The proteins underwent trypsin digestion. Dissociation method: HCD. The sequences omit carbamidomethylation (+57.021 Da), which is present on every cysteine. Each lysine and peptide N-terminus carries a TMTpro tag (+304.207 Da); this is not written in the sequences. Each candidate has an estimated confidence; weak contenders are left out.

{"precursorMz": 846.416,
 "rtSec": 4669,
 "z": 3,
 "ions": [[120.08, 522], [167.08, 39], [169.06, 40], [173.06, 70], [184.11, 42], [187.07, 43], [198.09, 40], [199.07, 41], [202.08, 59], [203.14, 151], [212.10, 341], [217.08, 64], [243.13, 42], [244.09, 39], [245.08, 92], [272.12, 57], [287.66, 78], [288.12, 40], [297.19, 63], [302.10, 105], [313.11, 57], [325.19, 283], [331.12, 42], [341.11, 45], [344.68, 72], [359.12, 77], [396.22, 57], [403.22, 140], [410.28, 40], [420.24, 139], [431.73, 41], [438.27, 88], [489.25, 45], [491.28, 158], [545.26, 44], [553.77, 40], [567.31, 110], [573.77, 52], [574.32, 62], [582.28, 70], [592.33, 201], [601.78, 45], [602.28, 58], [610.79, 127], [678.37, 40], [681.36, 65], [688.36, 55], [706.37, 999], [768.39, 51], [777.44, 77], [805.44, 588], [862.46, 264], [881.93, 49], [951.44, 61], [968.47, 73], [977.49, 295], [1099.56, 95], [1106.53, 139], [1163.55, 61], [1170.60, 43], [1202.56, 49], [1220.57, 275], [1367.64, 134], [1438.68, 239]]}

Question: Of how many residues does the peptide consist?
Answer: Residue count: 22.

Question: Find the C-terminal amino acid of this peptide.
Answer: L/I, that is, leucine or isoleucine.

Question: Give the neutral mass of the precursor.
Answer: The value is 2536.226 Da, the product of (m/z − 1.00728) and 3.

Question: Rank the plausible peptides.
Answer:
#1 DATNVGDEGGFAPNILENSEAL: 0.99

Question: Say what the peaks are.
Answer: F immonium at 120.08 | EG-H2O internal at 169.06 | GD internal at 173.06 | PN-CO internal at 184.11 | EG internal at 187.07 | SE-H2O internal at 199.07 | NS internal at 202.08 | y2 at 203.14 | PN internal at 212.10 | SE internal at 217.08 | LE internal at 243.13 | EN internal at 244.09 | DE internal at 245.08 | VGD internal at 272.12 | SEA internal at 288.12 | GDE internal at 302.10 | ENS-H2O internal at 313.11 | PNI internal at 325.19 | ENS internal at 331.12 | GDEG internal at 359.12 | APNI internal at 396.22 | b1 at 420.24 | PNIL internal at 438.27 | b2 at 491.28 | PNILE internal at 567.31 | b3-H2O at 574.32 | b3 at 592.33 | a4 at 678.37 | PNILEN internal at 681.36 | b4-H2O at 688.36 | b4 at 706.37 | a5 at 777.44 | b5 at 805.44 | b6 at 862.46 | b7 at 977.49 | y10 at 1099.56 | b8 at 1106.53 | b9 at 1163.55 | y11 at 1170.60 | b10-H2O at 1202.56 | b10 at 1220.57 | b11 at 1367.64 | b12 at 1438.68

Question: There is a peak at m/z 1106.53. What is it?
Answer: m/z 1106.53 is b8: the first 8 residues (DATNVGDE), charge 1+.

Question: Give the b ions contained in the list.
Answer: b1, b2, b3, b4, b5, b6, b7, b8, b9, b10, b11 and b12.

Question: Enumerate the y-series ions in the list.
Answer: y2, y10 and y11.

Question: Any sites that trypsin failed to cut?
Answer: None were missed.